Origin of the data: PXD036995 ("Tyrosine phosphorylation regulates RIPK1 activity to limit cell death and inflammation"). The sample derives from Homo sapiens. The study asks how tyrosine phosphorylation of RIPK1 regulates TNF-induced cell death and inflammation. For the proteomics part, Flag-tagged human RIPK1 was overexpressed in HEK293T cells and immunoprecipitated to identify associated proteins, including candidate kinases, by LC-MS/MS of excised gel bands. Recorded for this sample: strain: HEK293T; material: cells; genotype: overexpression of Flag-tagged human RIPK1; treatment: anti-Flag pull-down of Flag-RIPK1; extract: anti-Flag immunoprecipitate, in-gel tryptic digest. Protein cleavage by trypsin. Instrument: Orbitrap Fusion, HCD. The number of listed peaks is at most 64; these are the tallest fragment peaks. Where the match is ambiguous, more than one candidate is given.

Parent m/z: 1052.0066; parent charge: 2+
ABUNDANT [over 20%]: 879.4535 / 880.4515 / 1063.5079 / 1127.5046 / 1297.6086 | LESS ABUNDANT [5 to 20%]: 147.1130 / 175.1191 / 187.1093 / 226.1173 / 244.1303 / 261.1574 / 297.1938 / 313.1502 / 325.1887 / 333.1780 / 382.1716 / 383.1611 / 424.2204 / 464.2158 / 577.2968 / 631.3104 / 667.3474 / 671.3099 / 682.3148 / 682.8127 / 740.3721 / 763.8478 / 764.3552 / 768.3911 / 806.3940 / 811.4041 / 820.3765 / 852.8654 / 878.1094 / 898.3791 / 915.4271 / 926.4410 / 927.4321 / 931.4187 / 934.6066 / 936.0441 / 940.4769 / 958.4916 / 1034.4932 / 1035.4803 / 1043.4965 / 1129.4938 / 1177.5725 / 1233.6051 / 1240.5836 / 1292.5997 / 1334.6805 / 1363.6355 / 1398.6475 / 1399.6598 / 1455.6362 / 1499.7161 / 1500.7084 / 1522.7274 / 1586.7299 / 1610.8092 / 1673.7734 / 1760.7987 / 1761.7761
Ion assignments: y1+ +K at 147.1130, y2+ +N at 261.1574, y3+ +Y at 424.2204, y6+ +GSV at 667.3474, y7+ +T at 768.3911, y8+ +M[Oxidation] at 915.4271, y10+ +PD at 1127.5046, y11+ +L at 1240.5836, y12+ +G at 1297.6086, y13+ +T at 1398.6475, y14+ +T at 1499.7161, y15+ +S at 1586.7299, y16+ +S at 1673.7734, y17+ +S at 1760.7987, b3+ +GVS at 244.1303, b9+ at 806.3940, y10-CH4SO+ at 1063.5079, b3-H2O+ at 226.1173, b4-H2O+ at 325.1887, b11-H2O+ at 958.4916, precursor-NH3++ at 1043.4965, internal-SVYN at 464.2158, y13+ 13C at 1399.6598, y14+ 13C at 1500.7084
Potential peptides:
* GVSVSSSTTGLPDM[Oxidation]TGSVYNK (prob. 99%)
Bonds covered: 15 of 20; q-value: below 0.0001; Protein: Ubiquitin-associated protein 2 (UBAP2, Q5T6F2); Protein's organism: Homo sapiens; Order not shown by the fragments: G1-S3, P12-D13, G16-V18